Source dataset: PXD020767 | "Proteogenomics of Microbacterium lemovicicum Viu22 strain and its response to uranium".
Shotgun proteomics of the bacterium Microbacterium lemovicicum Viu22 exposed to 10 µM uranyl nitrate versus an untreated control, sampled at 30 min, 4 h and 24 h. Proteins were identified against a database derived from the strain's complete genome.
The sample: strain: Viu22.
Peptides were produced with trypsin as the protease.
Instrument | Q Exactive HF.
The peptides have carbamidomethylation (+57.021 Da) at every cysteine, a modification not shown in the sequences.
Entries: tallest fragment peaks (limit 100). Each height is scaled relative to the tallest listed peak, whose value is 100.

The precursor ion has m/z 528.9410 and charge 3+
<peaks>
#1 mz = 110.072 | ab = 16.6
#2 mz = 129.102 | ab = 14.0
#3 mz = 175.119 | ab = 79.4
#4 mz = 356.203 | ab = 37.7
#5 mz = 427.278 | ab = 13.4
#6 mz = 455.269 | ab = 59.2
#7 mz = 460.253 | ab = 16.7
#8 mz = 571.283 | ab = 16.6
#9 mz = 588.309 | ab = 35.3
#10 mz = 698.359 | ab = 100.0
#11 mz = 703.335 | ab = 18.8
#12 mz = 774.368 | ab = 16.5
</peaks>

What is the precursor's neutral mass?
1583.801 Da, obtained as 3 × (m/z − 1.00728).

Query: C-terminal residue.
Residue: arginine (R).

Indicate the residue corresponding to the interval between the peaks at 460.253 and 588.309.
The residue mass of glutamine (Q) is 128.059, which matches the gap of 128.056.

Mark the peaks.
ion	m/z
y1	175.119
b4	356.203
a5	427.278
b5	455.269
y4	460.253
y5-NH3	571.283
y5	588.309
b7	698.359
y6	703.335
y7	774.368

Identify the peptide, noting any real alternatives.
1. RAGAVQDLADQGIDR (near certain)

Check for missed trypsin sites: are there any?
The count is 1, after R1.